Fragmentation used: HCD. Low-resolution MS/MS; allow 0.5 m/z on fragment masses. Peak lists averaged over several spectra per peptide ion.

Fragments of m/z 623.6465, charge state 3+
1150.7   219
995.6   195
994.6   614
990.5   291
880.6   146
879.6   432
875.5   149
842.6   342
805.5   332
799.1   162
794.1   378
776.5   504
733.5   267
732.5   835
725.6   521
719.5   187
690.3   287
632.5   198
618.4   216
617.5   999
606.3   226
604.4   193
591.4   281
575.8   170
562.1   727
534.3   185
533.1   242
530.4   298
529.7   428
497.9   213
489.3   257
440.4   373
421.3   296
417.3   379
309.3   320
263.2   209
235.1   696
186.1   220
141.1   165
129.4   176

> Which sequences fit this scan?
ANPHADIGVDFDSINRK [0.99]

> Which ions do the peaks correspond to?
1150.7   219 y10
995.6   195 y8 iso1
994.6   614 y8
990.5   291 b10
880.6   146 y7 iso1
879.6   432 y7
875.5   149 b9
842.6   342 y15²⁺
805.5   332 ?
799.1   162 ?
794.1   378 y14²⁺
776.5   504 b8
733.5   267 y6 iso1
732.5   835 y6
725.6   521 y13²⁺
719.5   187 b7
690.3   287 y12²⁺
632.5   198 y11²⁺
618.4   216 y5 iso1
617.5   999 y5
606.3   226 b6
604.4   193 ?
591.4   281 ?
575.8   170 y10²⁺
562.1   727 y15³⁺
534.3   185 ?
533.1   242 ?
530.4   298 y4
529.7   428 y14³⁺
497.9   213 y8²⁺
489.3   257 ?
440.4   373 y7²⁺
421.3   296 ?
417.3   379 y3
309.3   320 y5²⁺
263.2   209 ?
235.1   696 ?
186.1   220 b2
141.1   165 ?
129.4   176 ?